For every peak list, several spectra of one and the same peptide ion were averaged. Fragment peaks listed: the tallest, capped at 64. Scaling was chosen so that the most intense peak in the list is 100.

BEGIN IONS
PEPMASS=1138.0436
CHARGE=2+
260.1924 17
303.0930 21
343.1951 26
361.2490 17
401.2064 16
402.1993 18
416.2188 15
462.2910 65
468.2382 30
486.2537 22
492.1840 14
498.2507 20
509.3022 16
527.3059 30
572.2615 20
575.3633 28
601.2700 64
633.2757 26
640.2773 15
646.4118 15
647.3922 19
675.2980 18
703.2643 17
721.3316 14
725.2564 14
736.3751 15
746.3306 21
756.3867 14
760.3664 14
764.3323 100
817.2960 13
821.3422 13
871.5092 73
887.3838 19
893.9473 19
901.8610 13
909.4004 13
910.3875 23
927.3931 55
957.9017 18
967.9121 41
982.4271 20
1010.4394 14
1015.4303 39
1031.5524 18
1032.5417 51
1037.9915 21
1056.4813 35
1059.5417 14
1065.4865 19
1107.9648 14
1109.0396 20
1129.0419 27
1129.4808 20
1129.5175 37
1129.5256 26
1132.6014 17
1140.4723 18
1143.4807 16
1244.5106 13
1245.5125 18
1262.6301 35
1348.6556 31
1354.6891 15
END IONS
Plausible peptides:
* AELTADYYSETC[Carbamidomethyl]PQALTTIK - 99%
Mods: carbamidomethylation on C12
Elemental formula: C99H155N23O36S
Intensity explained: 46%
Annotated peaks:
260.1924,y2
361.2490,y3
462.2910,y4
575.3633,y5
646.4118,y6
871.5092,y8
1031.5524,y9
1132.6014,y10
1348.6556,y12
756.3867,y13++
1037.9915,y18++
486.2537,b5
601.2700,b6
764.3323,b7
927.3931,b8
1143.4807,b10
1244.5106,b11
468.2382,b5-H2O
746.3306,b7-H2O
909.4004,b8-H2O
1129.0419,precursor-H2O++
1129.5256,precursor-NH3++
1245.5125,b11 M+1

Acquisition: The sample was prepared from Zea mays. The peptide ions were fragmented by CID.